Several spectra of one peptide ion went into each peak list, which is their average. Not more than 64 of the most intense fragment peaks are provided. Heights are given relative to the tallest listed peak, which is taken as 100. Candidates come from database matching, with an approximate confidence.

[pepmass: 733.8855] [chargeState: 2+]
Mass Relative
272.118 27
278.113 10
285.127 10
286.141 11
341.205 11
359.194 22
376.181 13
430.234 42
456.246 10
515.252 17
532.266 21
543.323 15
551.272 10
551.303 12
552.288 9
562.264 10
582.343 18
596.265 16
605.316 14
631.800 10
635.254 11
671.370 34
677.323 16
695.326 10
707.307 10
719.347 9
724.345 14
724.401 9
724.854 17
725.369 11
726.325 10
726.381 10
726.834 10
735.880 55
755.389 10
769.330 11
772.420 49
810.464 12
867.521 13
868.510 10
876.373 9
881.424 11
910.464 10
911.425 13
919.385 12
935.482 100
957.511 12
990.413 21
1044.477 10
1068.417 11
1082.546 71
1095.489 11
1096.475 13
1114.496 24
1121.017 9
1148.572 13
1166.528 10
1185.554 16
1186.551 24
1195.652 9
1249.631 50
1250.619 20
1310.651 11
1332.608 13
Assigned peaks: b3+ (272.118) | y3+ (359.194) | DLF internal (376.181) | y4+ (430.234) | b5+ (532.266) | y5+ (543.323) | y6+ (671.370) | b6-H2O+ (677.323) | b6+ (695.326) | p-H2O++ (724.854) | p-NH3++ (725.369) | y7-NH3+ (755.389) | y7+ (772.420) | y8+ (935.482) | y9+ (1082.546) | y10+ (1195.652) | y11+ (1310.651)
First choice: GVDLFYTQLAPSR (prob. 99%)
Formula: C67H103N17O20; Monoisotopic mass: 1465.7565 Da; Share of listed intensity explained: 42%; Cleavages seen: 9 of 12; Stretches of unproven order: G1-V2, P11-R13

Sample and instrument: Taxon: Zea mays. Fragmented using CID.